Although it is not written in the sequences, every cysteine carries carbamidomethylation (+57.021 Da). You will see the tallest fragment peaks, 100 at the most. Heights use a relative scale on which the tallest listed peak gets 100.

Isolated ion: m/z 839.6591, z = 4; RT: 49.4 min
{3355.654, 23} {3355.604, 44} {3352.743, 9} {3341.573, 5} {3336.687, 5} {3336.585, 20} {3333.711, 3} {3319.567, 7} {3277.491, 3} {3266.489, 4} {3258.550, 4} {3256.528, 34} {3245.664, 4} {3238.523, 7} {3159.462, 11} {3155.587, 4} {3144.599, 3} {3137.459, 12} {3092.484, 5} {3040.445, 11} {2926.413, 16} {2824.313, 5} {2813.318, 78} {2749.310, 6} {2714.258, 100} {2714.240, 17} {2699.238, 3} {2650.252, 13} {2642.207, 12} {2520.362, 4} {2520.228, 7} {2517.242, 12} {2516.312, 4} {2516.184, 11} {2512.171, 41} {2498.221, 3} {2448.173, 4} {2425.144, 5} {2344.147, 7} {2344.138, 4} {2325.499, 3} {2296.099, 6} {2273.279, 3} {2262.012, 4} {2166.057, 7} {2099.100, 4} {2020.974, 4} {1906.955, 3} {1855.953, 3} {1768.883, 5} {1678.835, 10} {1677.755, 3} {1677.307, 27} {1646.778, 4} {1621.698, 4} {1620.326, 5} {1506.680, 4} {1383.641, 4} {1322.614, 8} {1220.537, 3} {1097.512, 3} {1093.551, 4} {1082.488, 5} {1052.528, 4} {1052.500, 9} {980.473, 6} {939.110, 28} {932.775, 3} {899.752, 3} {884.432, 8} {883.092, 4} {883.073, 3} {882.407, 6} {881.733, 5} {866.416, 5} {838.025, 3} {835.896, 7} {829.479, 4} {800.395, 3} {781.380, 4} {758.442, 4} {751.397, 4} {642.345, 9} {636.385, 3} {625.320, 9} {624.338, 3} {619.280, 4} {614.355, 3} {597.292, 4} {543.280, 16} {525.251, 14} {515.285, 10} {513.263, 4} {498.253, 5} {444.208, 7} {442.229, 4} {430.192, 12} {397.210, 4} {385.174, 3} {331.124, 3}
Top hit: VTDNLVAMSEEFNHGIKDFDLNDDTM[+15.9949]LKK
Posterior probability: 99%
Error: +9.7 ppm
Explained intensity: 45%
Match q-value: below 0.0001
Protein: DUF47 domain-containing protein (D1631_14760, A0A3M7LBC6)
Neutral mass: 3354.607 Da
Residues whose order the peaks leave open: E11-H14, G15-D20, T25-K29
Peak identities: y5 636.385, y6 751.397, y7 866.416, y8 980.473, y9 1093.551, y15 1768.883, y19 2296.099, y20 2425.144, y21 2512.171, y22^3+ 881.733, y23 2714.240, y24 2813.318, y25 2926.413, y26 3040.445, y27^3+ 1052.500, y28 3256.528, b4 430.192, b5 543.280, b6 642.345, y21-64 2448.173, y23-64 2650.252, y24-64 2749.310, y27-18 3137.459, y28-18 3238.523, b6-18 624.338, b6-17 625.320, a5 515.285, a6 614.355, prec 3355.604, int. TDN 331.124, int. DNLV 442.229, int. TDNL 444.208

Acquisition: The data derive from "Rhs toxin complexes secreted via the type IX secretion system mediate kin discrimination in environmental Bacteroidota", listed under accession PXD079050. Sample from Chryseobacterium nematophagum. Sample details: material: culture supernatant (secreted proteins); time: overnight culture; extract: TCA precipitation. The peptides result from digestion with trypsin. Acquired on timsTOF HT.